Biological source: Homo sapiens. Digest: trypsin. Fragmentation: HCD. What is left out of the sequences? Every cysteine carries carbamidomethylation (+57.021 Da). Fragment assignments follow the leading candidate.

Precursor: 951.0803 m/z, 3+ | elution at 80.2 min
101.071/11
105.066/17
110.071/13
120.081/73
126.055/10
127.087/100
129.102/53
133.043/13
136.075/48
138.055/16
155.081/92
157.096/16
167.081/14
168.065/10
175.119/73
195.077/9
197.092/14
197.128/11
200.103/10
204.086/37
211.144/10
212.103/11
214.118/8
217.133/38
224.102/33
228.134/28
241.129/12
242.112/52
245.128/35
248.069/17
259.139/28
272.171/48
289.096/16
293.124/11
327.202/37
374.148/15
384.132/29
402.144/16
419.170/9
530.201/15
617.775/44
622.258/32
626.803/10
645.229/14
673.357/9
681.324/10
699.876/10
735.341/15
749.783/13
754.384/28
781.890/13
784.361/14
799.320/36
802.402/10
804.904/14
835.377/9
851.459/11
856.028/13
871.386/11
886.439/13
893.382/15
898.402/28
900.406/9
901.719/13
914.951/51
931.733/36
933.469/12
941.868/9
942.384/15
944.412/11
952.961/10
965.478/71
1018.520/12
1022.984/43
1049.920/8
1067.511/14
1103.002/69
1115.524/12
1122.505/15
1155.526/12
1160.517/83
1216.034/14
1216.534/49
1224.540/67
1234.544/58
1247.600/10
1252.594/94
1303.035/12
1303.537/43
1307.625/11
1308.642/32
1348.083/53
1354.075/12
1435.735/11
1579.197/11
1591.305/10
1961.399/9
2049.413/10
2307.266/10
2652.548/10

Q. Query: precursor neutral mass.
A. By the relation M = (m/z − 1.00728) × 3, M is 2850.219 Da.

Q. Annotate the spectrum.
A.
y1+ 175.119
y5+ 622.258
y6+ 735.341
y7+ 898.402
y10+ 1155.526
y11+ 1252.594
y11++ 626.803
b2+ 155.081
b3+ 242.112
b4+ 402.144
b5+ 530.201
b6+ 645.229
b13++ 749.783
y21-H2O++ 1216.534
b3-H2O+ 224.102
b4-H2O+ 384.132
b19-H2O++ 1049.920
a2+ 127.087
a3+ 214.118
a4+ 374.148
imm. Q 101.071
imm. C(cam) 133.043
imm. Y 136.075

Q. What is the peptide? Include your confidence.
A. GPSCQDCDTGYTRTPSGLYLGTCER
Match confidence: very likely, 90%
Competing matches: none close

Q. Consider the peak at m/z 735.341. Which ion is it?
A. Identity of m/z 735.341: y6+ - the last 6 residues (LGTCER), charge 1+.

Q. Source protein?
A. Basement membrane-specific heparan sulfate proteoglycan core protein (HSPG2, P98160), residues 1134 to 1158.